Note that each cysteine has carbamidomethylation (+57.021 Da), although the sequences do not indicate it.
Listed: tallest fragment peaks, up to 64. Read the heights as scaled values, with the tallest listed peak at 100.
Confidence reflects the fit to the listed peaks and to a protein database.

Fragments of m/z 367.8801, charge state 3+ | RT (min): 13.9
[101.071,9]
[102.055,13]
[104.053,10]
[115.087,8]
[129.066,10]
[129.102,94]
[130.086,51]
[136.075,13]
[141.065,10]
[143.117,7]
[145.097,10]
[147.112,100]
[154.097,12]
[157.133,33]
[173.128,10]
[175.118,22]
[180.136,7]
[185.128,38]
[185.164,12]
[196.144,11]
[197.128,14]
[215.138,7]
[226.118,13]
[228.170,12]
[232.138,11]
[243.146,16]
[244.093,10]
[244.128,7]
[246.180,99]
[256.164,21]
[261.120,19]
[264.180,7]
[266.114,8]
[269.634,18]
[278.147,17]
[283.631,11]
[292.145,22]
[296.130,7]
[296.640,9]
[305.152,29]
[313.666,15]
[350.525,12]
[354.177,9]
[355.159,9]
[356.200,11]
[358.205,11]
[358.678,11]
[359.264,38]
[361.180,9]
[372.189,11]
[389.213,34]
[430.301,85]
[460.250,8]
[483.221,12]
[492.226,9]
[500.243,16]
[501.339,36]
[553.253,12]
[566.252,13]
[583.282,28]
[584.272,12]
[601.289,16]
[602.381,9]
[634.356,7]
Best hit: KNEQTAAIVK
Confidence: 0.99
Also possible: none close
Mods: none | Calculated monoisotopic mass: 1100.6190 Da | Cleavages seen: 8 of 9 | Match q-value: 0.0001 | Measured neutral mass: 1100.618 Da
Interpreted peaks: 147.112 (y1); 246.180 (y2); 129.102 (y1-H2O); 430.301 (y4); 130.086 (y1-NH3); 359.264 (y3); 185.128 (internal AI); 501.339 (y5); 157.133 (internal AI-CO); 583.282 (b5-H2O); 292.145 (b5-H2O(2+)); 256.164 (internal AAI); 601.289 (b5); 243.146 (b2); 500.243 (b4); 226.118 (b2-NH3); 102.055 (E immonium); 483.221 (b4-NH3); 228.170 (y2-H2O); 584.272 (b5-NH3); 372.189 (b3); 244.093 (internal NE); 602.381 (y6); 354.177 (b3-H2O); 101.071 (Q immonium); 355.159 (b3-NH3); 244.128 (internal TAA); 180.136 (y3(2+))

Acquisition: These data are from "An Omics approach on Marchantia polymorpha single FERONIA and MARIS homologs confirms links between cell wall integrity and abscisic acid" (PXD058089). Species of origin: Marchantia polymorpha. The sample: run type: fraction series; material: thallus with rhizoids; pooled conditions: Tak-1, Tak-2, Mpfer-1, Mpmri-1; extract: strong cation exchange fractionation; fraction: SCX fraction 6. The enzyme used for digestion was trypsin. Peptides were fragmented with HCD and the spectra were recorded on Q Exactive Plus.